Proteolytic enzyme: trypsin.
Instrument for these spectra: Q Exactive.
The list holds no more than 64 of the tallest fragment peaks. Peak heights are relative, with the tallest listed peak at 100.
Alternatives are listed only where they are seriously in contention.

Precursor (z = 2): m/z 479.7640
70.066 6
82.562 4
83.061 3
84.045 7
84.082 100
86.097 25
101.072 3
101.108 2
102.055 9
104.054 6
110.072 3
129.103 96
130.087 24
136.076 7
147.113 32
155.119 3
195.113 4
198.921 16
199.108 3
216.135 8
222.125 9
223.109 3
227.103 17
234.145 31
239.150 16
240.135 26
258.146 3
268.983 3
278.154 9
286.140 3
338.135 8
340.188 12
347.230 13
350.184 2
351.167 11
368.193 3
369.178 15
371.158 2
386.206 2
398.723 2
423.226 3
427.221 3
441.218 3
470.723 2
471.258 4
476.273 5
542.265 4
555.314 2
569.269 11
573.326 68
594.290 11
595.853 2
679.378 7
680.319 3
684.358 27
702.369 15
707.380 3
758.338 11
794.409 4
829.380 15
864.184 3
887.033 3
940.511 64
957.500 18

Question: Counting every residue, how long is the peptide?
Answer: Residues: 8.

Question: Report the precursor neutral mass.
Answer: 957.513 Da, from (m/z − 1.00728) × 2.

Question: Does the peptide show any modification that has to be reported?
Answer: Modifications to report: none.

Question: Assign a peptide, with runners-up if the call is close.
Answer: QKEPEISK - very high, 99%

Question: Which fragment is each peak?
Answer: [(70.066, "imm(P)"), (84.045, "imm(E-H2O)"), (84.082, "imm(K-NH3)"), (86.097, "imm(L/I)"), (101.072, "a1"), (101.108, "imm(K)"), (102.055, "imm(E)"), (129.103, "y1-H2O"), (130.087, "y1-NH3"), (147.113, "y1"), (199.108, "int. EP-CO"), (216.135, "y2-H2O"), (227.103, "int. EP"), (234.145, "y2"), (239.150, "b2-H2O"), (240.135, "b2-NH3"), (258.146, "int. KE"), (340.188, "int. PEI"), (347.230, "y3"), (368.193, "b3-H2O"), (369.178, "b3-NH3"), (386.206, "b3"), (427.221, "int. PEIS"), (476.273, "y4"), (555.314, "y5-H2O"), (573.326, "y5"), (594.290, "b5-H2O"), (684.358, "y6-H2O"), (702.369, "y6"), (707.380, "b6-H2O"), (794.409, "b7-H2O")]
Likely also present: KASETYMK, charge 2, m/z 479.24; its peaks: y2 278.154, y3 441.218, y4 542.265, y6 758.338, y7 829.380